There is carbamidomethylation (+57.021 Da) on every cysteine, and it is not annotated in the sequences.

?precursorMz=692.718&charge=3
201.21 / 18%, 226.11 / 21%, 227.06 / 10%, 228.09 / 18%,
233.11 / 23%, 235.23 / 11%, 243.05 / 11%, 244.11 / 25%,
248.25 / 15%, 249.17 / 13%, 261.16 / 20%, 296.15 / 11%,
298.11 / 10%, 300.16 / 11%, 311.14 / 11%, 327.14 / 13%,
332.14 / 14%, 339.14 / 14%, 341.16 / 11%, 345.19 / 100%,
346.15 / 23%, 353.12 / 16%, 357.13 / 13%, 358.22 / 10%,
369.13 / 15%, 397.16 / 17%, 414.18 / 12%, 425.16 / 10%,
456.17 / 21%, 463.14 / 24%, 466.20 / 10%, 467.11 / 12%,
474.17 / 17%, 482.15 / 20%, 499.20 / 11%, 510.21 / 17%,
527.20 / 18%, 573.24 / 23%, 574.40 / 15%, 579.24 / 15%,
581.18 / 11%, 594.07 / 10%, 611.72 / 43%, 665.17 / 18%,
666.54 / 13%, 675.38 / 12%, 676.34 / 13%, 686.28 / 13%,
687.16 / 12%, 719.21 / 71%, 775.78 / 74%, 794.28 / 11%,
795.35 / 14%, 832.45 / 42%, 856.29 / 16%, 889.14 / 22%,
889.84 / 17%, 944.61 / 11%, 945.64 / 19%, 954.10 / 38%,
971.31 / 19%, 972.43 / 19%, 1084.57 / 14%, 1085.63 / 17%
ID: GLENLLSQHIDGLIVEPTK, probability 0.99
Modified residues: none
Molecular formula: C92H154N24O30
Calculated mass: 2075.1263 Da
Matched intensity: 46%
Bonds covered: 14 of 18
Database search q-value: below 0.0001
Protein match: Arabinose metabolism transcriptional repressor (araR, P96711)
Species: Bacillus subtilis
Precursor neutral mass: 2075.132 Da
Order not fixed by the main ion series: G1-E3, G12-L13, T18-K19
Annotated peaks:
248.25  y2
300.16  b3
327.14  y3-18
345.19  y3
414.18  b4
456.17  y4-18
474.17  y4
510.21  b5-17
527.20  b5
573.24  y5
611.72  y11^2
675.38  y12^2
686.28  y6
719.21  y13^2
775.78  y14^2
832.45  y15^2
856.29  y8
889.14  y16^2
971.31  y9
1084.57  y10

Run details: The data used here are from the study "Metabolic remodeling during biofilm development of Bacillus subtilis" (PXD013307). The sample analysed here came from Bacillus subtilis subsp. subtilis NCIB 3610 = ATCC 6051 = DSM 10. Protease for the digest: trypsin. Peptide fragmentation: HCD. Fragment tolerance: 0.5 m/z.